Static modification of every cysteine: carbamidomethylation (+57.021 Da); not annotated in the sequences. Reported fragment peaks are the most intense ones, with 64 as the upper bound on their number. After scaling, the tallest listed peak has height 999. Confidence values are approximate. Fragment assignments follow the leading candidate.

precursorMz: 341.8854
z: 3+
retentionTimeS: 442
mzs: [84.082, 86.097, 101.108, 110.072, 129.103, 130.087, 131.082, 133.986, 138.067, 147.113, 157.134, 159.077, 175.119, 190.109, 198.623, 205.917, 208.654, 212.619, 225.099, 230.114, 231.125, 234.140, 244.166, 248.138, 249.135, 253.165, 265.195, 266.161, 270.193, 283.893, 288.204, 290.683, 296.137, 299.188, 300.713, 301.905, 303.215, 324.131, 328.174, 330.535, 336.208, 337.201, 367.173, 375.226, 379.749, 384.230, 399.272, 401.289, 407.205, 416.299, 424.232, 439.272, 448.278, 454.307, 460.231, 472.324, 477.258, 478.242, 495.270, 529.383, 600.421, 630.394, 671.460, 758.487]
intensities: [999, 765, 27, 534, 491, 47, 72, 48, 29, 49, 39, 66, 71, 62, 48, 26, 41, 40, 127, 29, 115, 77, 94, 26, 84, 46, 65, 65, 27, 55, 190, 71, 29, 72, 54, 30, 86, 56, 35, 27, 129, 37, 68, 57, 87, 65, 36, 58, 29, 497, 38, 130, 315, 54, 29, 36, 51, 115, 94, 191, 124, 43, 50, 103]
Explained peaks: y1 +K at 147.113 | y2 +R at 303.215 | y3 +L at 416.299 | y3 2+ at 208.654 | y4 +I at 529.383 | y4 2+ at 265.195 | y5 +A at 600.421 | y5 2+ at 300.713 | y6 +A at 671.460 | y7 +S at 758.487 | y7 2+ at 379.749 | y8 2+ +H at 448.278 | y8 3+ at 299.188 | b2 +KH at 266.161 | b4 +SA at 424.232 | b4 2+ at 212.619 | b5 +A at 495.270 | b5 2+ at 248.138 | b8 2+ +ILR at 439.272 | y1-H2O at 129.103 | y1-NH3 at 130.087 | y3-NH3 at 399.272 | b2-NH3 at 249.135 | b4-NH3 at 407.205 | b5-H2O at 477.258 | b5-NH3 at 478.242 | a1 at 101.108 | precursor-NH3 3+ at 336.208 | internal SA-CO at 131.082 | internal SA at 159.077 | internal HS at 225.099 | internal SAA at 230.114 | internal LR at 270.193 | internal HSA at 296.137 | internal HSAA at 367.173 | imm K-NH3 at 84.082 | imm L/I at 86.097 | imm H at 110.072
Assignment: KHSAAILRK
Est. probability: 99%
Modified residues: none; Calculated monoisotopic mass: 1022.6349 Da; Share of listed intensity explained: 80%; Protein match: Transcription factor Sp2 (SP2, Q02086); Position in protein: 400-408; Protein's organism: Homo sapiens

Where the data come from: The sample was obtained from Homo sapiens. Sample details: treatment: SP1 motif DNA; method: label-free; reduction/alkylation: DTT and iodoacetamide. Digestion: trypsin. Note that fragmentation was by HCD.